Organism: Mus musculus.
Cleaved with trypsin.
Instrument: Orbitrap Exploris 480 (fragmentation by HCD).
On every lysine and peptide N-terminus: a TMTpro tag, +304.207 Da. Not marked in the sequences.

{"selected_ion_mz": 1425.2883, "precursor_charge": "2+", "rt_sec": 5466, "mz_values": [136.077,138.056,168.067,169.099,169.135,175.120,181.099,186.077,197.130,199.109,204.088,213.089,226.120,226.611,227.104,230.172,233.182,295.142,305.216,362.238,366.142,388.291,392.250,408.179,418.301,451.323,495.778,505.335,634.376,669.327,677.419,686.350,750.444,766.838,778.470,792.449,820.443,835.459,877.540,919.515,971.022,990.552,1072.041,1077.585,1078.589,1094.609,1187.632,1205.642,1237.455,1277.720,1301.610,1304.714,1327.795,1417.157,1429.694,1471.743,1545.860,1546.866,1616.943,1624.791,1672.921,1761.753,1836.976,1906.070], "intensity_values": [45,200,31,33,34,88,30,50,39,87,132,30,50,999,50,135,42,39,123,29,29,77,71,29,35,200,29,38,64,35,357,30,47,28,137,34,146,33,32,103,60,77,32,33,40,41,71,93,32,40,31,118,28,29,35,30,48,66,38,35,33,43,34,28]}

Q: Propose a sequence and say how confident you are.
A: SLEGEVASQVPNTLNEVTPEK
Assignment confidence: secure, 99%
Alternative assignments: none

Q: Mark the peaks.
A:
tag ion: 305.216
b1: 392.250
y1: 451.323
b2: 505.335
b3: 634.376
int. PNTLNE: 669.327
y3: 677.419
y4: 778.470
a5: 792.449
b5: 820.443
y5: 877.540
b6: 919.515
b7: 990.552
b8: 1077.585
b8 iso1: 1078.589
b9-H2O: 1187.632
b9: 1205.642
b10: 1304.714
y11: 1545.860
y11 iso1: 1546.866

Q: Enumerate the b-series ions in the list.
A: b1, b2, b3, b5, b6, b7, b8, b9 and b10.